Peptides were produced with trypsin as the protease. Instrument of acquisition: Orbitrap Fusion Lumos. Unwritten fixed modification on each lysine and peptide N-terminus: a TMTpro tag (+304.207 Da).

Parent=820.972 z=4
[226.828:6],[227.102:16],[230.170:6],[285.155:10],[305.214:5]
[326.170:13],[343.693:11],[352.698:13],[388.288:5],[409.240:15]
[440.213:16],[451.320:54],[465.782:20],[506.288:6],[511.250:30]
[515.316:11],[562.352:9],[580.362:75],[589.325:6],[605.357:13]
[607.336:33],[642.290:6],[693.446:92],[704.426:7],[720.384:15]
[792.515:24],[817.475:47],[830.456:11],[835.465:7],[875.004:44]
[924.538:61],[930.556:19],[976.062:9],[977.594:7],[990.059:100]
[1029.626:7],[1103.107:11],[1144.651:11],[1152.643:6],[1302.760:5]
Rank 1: SNTPILVDGKDVMPEVNAVLEK (50%); or SNTPIIVDGKDVMPEVNAVLEK (50%)
These differ only by I and L, which have the same mass.
Interpreted peaks for the leading candidate: 227.102 [internal-PE]; 285.155 [internal-VNA]; 305.214 [intact tag]; 326.170 [internal-PEV]; 440.213 [internal-PEVN]; 451.320 [y1]; 506.288 [b2]; 511.250 [internal-PEVNA]; 562.352 [y2-H2O]; 580.362 [y2]; 589.325 [b3-H2O]; 605.357 [internal-DGK]; 607.336 [b3]; 693.446 [y3]; 704.426 [internal-VDGK]; 720.384 [internal-DGKD]; 792.515 [y4]; 817.475 [b5]; 875.004 [b11²⁺]; 924.538 [b12²⁺]; 930.556 [b6]; 977.594 [y6]; 990.059 [b13²⁺]; 1029.626 [b7]; 1103.107 [b15²⁺]; 1144.651 [b8]; 1152.643 [b16²⁺]; 1302.760 [y9]